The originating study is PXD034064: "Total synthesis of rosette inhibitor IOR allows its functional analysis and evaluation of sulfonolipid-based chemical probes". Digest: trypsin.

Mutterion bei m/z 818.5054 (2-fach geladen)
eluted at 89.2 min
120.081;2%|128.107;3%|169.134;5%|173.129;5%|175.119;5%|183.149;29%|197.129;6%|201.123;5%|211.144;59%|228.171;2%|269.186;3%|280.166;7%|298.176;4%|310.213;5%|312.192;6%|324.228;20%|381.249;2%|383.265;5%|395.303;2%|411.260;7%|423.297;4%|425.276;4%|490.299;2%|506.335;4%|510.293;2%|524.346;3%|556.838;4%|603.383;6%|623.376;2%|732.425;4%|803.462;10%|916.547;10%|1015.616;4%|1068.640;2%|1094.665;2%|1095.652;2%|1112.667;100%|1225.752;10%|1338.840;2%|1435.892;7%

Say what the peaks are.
{"PV-CO internal": 169.134, "a2": 173.129, "y1": 175.119, "PL-CO internal": 183.149, "PV internal": 197.129, "b2": 201.123, "PL internal": 211.144, "b3-H2O": 280.166, "b3": 298.176, "LPV internal": 310.213, "TPL internal": 312.192, "PLL internal": 324.228, "PVLA internal": 381.249, "a4": 383.265, "b4": 411.260, "LLPV internal": 423.297, "TPLL internal": 425.276, "y4": 490.299, "b5-H2O": 506.335, "PVLAE internal": 510.293, "b5": 524.346, "y10²⁺": 556.838, "y5": 603.383, "PVLAEL internal": 623.376, "y6": 732.425, "y7": 803.462, "y8": 916.547, "y9": 1015.616, "y10-H2O": 1094.665, "y10": 1112.667, "y11": 1225.752, "y12": 1338.840, "y13": 1435.892}

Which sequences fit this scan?
VTPLLPVLAELTTLR
P(correct): 0.99

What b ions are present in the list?
b2, b3, b4 and b5.

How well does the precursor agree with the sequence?
The calculated m/z comes out at 818.5058, for an error of -0.5 ppm.

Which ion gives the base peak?
Peak m/z 1112.667 -> y10: the last 10 residues (PVLAELTTLR), charge 1+.

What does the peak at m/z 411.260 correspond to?
m/z 411.260 corresponds to b4, i.e. the first 4 residues (VTPL), charge 1+.